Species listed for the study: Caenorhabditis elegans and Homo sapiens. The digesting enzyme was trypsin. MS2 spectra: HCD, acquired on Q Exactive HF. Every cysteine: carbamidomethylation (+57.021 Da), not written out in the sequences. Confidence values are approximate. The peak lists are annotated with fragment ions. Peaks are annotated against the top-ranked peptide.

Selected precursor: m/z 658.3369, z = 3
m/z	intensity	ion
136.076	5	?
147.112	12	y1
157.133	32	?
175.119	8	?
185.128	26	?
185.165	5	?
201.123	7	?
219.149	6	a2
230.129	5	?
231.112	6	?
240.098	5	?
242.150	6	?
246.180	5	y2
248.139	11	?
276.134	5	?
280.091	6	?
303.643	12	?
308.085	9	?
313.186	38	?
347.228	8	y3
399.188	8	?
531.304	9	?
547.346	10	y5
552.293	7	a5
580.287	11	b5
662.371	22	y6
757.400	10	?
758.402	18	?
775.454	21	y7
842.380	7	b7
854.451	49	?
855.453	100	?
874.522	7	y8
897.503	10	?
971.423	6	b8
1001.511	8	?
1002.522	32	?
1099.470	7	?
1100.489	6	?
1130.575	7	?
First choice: FVD(-h2o)HVFDEQVIDSLTVK (confidence 70%) or FVDHVFD(-h2o)EQVIDSLTVK (confidence 15%)
Taxon: Homo sapiens